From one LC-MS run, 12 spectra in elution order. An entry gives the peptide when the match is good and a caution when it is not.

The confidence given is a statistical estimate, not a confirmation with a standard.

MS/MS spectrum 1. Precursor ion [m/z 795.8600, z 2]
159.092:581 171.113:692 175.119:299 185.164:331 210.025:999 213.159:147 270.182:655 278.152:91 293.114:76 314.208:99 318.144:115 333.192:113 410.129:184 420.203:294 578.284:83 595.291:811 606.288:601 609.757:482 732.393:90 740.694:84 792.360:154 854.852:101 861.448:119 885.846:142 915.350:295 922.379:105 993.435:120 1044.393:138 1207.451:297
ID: AVVLYEC(+57.02)C(+57.02)PGYMK via the M+1 peak (confidence 99%)
Taxon: Salmo salar
Matched peaks:
278.152	y(2) +MK
595.291	y(5) +PGY
915.350	y(7) +C(+57.02)C(+57.02)
1044.393	y(8) +E
1207.451	y(9) +Y
171.113	b(2) +AV
270.182	b(3) +V
318.144	int PGY

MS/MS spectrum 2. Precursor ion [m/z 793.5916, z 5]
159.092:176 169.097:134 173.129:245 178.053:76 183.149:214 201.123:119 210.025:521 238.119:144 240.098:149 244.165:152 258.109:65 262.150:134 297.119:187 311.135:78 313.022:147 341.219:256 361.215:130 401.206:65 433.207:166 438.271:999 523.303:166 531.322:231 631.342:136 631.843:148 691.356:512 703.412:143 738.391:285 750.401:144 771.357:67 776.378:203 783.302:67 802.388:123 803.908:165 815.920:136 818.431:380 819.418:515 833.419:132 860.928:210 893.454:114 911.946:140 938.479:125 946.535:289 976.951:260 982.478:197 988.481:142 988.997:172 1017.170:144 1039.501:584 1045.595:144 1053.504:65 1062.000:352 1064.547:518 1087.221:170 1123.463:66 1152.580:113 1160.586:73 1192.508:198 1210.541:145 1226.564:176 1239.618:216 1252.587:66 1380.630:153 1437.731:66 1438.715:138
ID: GDSPASSTPIYISHKTDVEGPTNMDVTDVKDNTITVR via the M+3 peak (confidence 65%) or GDSPASSTPIYISHKTDVEGPTN(+0.98)MDVTDVKDNTITVR via the M+2 peak (confidence 25%)
Either deamidation, or the instrument picked a heavier isotope.
Taxon: Salmo salar
Matched peaks (top candidate):
703.412	y(6)
818.431	y(7) +D
946.535	y(8) +K
1045.595	y(9) +V
523.303	y(9)^2
631.342	y(11)^2 +TD
738.391	y(13)^2 +DV
803.908	y(14)^2 +M
860.928	y(15)^2 +N
988.481	y(18)^2 +GPT
401.206	y(7)-17^2
1062.000	b(21)-17^2
631.843	y(11)^2+i

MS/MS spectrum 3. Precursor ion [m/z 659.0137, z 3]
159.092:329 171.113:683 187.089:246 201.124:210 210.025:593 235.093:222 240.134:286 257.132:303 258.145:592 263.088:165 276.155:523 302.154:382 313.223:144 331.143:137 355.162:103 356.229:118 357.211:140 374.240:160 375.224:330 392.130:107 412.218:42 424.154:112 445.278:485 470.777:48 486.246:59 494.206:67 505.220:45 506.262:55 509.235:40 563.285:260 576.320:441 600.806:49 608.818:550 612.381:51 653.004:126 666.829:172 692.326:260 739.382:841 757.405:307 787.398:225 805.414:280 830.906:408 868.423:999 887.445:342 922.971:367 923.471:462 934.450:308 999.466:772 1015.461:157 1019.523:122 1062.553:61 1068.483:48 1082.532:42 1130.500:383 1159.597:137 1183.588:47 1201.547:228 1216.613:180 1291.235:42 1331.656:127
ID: KALSLEDGPKELEGMVEK via the M+2 peak (confidence 99%)
Taxon: Salmo salar
Matched peaks:
276.155	y(2) +EK
375.224	y(3) +V
506.262	y(4) +M
563.285	y(5) +G
692.326	y(6) +E
805.414	y(7) +L
934.450	y(8) +E
1062.553	y(9) +K
1159.597	y(10) +P
1216.613	y(11) +G
608.818	y(11)^2
1331.656	y(12) +D
787.398	y(14)^2 +LE
830.906	y(15)^2 +S
887.445	y(16)^2 +L
922.971	y(17)^2 +A
313.223	b(3) +KAL
757.405	b(7)
258.145	y(2)-18
357.211	y(3)-18
412.218	int GPKE
923.471	y(17)^2+i

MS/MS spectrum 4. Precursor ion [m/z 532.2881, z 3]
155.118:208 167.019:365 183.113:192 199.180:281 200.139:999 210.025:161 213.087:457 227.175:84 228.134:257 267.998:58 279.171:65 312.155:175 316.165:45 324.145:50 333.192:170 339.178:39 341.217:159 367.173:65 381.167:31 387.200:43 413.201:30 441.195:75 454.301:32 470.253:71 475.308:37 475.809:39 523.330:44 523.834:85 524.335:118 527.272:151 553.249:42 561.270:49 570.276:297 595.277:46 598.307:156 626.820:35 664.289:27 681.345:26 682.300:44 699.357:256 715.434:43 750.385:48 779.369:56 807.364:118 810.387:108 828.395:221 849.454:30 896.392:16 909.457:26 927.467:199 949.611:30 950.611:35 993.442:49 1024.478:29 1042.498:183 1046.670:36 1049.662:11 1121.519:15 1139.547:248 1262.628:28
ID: NIIIPDVETAGHWK via the M+2 peak (confidence 99%)
Taxon: Salmo salar
Matched peaks:
333.192	y(2) +WK
470.253	y(3) +H
527.272	y(4) +G
598.307	y(5) +A
699.357	y(6) +T
828.395	y(7) +E
927.467	y(8) +V
1042.498	y(9) +D
1139.547	y(10) +P
570.276	y(10)^2
626.820	y(11)^2 +I
228.134	b(2) +NI
341.217	b(3) +I
454.301	b(4) +I
316.165	y(2)-17
681.345	y(6)-18
810.387	y(7)-18
909.457	y(8)-18
1024.478	y(9)-18
561.270	y(10)-18^2
200.139	a(2)
199.180	int II-28
213.087	int PD
227.175	int II
312.155	int PDV
324.145	int HW
367.173	int TAGH
381.167	int GHW
441.195	int PDVE

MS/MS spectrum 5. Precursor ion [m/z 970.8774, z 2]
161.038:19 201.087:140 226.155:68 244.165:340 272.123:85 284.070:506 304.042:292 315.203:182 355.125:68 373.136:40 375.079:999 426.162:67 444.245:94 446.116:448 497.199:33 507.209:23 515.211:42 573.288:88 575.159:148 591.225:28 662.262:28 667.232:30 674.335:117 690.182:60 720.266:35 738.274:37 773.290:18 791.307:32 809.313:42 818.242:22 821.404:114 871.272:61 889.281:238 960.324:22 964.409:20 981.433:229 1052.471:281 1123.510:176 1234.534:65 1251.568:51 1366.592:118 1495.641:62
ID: no peptide assigned

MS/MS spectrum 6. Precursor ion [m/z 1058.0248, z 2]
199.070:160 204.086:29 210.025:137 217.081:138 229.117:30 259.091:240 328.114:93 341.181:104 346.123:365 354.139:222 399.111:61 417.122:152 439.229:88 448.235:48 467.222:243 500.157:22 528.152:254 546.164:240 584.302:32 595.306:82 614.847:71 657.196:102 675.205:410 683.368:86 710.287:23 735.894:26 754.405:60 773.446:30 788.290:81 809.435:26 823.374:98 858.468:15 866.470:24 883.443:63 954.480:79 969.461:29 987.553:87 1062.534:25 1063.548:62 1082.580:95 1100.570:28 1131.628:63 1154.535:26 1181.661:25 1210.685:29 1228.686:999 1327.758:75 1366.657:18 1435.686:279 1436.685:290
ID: C(+39.99)WSEELVPGSTIQVAEAKK (confidence 40%) or another sequence or form (confidence 60%)
Matched peaks:
773.446	y(7)
1131.628	y(11)
1228.686	y(12) +P
614.847	y(12)^2
1327.758	y(13) +V
417.122	b(3) +C(+39.99)WS
546.164	b(4) +E
675.205	b(5) +E
788.290	b(6) +L
1210.685	y(12)-18
399.111	b(3)-18
528.152	b(4)-18
657.196	b(5)-18
199.070	int SE-18
217.081	int SE
259.091	int EE
328.114	int SEE-18
341.181	int VPGS
346.123	int SEE
584.302	int PGSTIQ

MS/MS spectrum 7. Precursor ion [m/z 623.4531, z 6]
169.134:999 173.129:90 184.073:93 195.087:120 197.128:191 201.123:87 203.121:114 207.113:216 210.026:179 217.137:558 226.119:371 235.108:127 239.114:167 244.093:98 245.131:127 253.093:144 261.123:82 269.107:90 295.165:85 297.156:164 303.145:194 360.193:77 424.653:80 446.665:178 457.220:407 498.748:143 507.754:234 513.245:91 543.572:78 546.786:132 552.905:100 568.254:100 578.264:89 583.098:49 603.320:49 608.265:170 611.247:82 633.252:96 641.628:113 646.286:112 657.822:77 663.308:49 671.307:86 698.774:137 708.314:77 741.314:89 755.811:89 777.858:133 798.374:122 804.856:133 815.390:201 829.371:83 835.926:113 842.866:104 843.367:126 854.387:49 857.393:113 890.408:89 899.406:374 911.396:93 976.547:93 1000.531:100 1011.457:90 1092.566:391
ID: IMPQASFDQLHMVSETVHDVLHAC(+57.02)C(+57.02)KDEPGHF (confidence 90%)
Precursor mass error: +0.3 ppm; Taxon: Salmo salar
Matched peaks:
303.145	y(2) +HF
457.220	y(4) +PG
842.866	y(14)^2
911.396	y(15)^2 +H
1011.457	y(17)^2 +TV
245.131	b(2) +IM
890.408	b(8)
568.254	y(5)-18
217.137	a(2)
297.156	int PQA
646.286	int PQASFD
843.367	y(14)^2+i

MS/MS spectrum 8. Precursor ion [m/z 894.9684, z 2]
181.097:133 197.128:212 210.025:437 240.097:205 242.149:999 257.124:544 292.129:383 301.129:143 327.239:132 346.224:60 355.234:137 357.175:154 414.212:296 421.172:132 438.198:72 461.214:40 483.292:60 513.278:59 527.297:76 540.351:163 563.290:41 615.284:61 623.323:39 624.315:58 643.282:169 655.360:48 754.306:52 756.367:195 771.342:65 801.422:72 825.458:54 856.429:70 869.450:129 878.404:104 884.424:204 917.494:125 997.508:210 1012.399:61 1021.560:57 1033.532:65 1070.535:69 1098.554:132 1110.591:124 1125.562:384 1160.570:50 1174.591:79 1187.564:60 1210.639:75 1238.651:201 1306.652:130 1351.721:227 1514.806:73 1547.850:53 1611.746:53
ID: AGILQDQVYHILYQQ (confidence 99%)
Precursor mass error: +0.9 ppm; Taxon: Salmo salar
Matched peaks:
438.198	y(3) +YQQ
801.422	y(6) +HIL
1306.652	y(10)
242.149	b(3) +AGI
355.234	b(4) +L
483.292	b(5) +Q
825.458	b(8) +DQV
1125.562	b(10) +YH
563.290	b(10)^2
1238.651	b(11) +I
1351.721	b(12) +L
1514.806	b(13) +Y
257.124	y(2)-18
421.172	y(3)-17
1174.591	y(9)-17
327.239	a(4)
357.175	int LQD
414.212	int YHI
513.278	int VYHI
527.297	int YHIL

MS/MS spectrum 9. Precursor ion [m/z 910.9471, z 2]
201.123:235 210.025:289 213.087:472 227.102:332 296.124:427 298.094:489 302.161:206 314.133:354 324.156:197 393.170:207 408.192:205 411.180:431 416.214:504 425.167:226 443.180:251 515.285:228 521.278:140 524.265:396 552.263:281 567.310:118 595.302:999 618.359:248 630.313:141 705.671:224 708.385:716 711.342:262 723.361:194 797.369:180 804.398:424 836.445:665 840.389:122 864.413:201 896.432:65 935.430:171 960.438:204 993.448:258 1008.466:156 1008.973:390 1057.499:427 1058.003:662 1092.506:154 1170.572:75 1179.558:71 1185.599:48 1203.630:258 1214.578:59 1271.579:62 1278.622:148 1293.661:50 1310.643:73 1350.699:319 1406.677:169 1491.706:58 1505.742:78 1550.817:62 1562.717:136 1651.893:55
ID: QWVSNLVESFDVGPDK via the M+1 peak (confidence 90%)
Matched peaks:
416.214	y(4)
515.285	y(5) +V
630.313	y(6) +D
864.413	y(8) +SF
993.448	y(9) +E
1092.506	y(10) +V
1406.677	y(13) +SNL
1505.742	y(14) +V
711.342	b(6)-17

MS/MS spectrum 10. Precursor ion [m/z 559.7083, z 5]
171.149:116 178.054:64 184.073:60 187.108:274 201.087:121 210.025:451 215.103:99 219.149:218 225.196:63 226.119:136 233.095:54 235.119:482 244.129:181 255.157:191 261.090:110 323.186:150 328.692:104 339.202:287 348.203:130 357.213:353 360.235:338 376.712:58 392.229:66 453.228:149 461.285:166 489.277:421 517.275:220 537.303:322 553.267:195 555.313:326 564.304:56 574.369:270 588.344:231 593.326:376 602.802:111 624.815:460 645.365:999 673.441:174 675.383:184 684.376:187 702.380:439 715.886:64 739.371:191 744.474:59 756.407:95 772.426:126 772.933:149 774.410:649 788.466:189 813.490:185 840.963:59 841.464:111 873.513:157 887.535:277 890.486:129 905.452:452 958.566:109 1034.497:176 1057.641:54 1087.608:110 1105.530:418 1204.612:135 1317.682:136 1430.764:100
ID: DKLPTFVDVPHLLLVAEMEGVEGRK via the M+2 peak (confidence 99%)
Taxon: Salmo salar
Matched peaks:
360.235	y(3) +GRK
489.277	y(4) +E
588.344	y(5) +V
645.365	y(6) +G
323.186	y(6)^2
774.410	y(7) +E
905.452	y(8) +M
453.228	y(8)^2
1034.497	y(9) +E
1105.530	y(10) +A
553.267	y(10)^2
602.802	y(11)^2 +V
1317.682	y(12) +L
1430.764	y(13) +L
715.886	y(13)^2
772.426	y(14)^2 +L
840.963	y(15)^2 +H
593.326	y(16)^3 +P
244.129	b(2) +DK
357.213	b(3) +L
555.313	b(5) +PT
702.380	b(6) +F
226.119	b(2)-18
339.202	b(3)-18
537.303	b(5)-18
684.376	b(6)-18
187.108	int VD-28
201.087	int AE
215.103	int VD
233.095	int EM-28
235.119	int PH
261.090	int EM
348.203	int PHL
461.285	int PHLL
574.369	int PHLLL
673.441	int PHLLLV
772.933	y(14)^2+i
841.464	y(15)^2+i

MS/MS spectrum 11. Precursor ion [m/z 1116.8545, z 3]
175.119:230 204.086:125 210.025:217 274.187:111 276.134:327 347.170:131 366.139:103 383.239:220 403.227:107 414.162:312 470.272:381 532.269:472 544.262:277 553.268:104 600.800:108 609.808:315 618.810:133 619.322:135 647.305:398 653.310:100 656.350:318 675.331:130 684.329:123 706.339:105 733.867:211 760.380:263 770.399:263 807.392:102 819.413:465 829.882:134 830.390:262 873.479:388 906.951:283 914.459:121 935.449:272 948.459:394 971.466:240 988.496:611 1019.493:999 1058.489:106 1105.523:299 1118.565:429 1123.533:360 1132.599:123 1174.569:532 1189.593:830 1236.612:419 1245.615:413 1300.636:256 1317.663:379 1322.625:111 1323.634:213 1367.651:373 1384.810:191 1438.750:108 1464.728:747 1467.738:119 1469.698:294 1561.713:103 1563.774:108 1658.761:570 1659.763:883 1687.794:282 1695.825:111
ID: LREEIEGSGSYTFFAPSNDAWDLLDEEVR via the M+3 peak (confidence 95%)
Taxon: Salmo salar
Matched peaks:
175.119	y(1) +R
274.187	y(2) +V
403.227	y(3) +E
532.269	y(4) +E
647.305	y(5) +D
760.380	y(6) +L
873.479	y(7) +L
988.496	y(8) +D
1174.569	y(9) +W
1245.615	y(10) +A
1561.713	y(13) +SND
1658.761	y(14) +P
829.882	y(14)^2
770.399	b(6)
914.459	b(8) +GS
971.466	b(9) +G
1322.625	b(12) +SYT
1469.698	b(13) +F
1687.794	b(15) +FA
653.310	b(12)-17^2
414.162	int PSND
830.390	y(14)^2+i
1323.634	b(12)+i
1659.763	y(14)+i

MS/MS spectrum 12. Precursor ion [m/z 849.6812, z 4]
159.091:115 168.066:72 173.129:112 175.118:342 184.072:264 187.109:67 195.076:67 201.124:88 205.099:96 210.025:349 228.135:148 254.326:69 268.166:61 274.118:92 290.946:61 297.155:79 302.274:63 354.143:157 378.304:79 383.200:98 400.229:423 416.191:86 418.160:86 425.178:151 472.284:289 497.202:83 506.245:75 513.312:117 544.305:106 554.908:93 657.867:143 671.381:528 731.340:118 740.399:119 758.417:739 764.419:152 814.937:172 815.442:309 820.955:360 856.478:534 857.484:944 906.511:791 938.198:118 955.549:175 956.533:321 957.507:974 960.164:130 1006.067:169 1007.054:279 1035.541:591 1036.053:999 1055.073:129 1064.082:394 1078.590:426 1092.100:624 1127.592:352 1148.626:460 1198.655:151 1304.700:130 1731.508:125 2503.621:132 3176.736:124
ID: QQNAYGGFSSTQDTVVALQALALYSTRVYSR via the M+1 peak (confidence 55%) or another sequence or form (confidence 45%)
Matched peaks:
175.118	y(1) +R
764.419	y(13)^2
820.955	y(14)^2 +L
856.478	y(15)^2 +A
955.549	y(17)^2 +VV
1006.067	y(18)^2 +T
1127.592	y(20)^2 +QD
1055.073	y(19)-17^2
354.143	b(3)-17
425.178	b(4)-17

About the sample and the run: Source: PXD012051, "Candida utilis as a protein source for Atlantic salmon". The sample comes from Salmo salar. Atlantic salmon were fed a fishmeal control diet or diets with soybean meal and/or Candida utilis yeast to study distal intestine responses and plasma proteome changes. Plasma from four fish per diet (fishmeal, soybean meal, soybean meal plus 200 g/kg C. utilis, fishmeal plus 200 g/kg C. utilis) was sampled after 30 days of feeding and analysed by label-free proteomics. Conditions of this sample: material: blood plasma. Cleavage enzyme: trypsin. Spectrometer: Q Exactive.